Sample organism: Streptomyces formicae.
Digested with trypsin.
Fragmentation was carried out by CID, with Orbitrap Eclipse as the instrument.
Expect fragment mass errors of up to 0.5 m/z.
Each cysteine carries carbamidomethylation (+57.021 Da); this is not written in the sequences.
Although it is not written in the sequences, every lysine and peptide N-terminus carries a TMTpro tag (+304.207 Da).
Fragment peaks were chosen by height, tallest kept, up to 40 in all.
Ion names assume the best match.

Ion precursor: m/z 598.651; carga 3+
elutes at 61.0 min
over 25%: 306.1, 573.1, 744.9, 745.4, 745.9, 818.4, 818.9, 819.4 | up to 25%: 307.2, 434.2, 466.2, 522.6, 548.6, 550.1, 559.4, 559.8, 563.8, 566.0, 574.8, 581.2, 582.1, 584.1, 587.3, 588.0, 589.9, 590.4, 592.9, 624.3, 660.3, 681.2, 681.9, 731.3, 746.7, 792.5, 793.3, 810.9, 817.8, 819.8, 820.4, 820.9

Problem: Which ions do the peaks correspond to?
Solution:
306.1,y2
434.2,b1
592.9,p-18(3+)
624.3,y10(2+) or b8(2+)
681.2,y11(2+)
745.4,b10(2+)
792.5,y6
810.9,b11(2+)

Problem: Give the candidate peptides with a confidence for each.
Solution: ELIGERDELEMR
Confidence: 0.99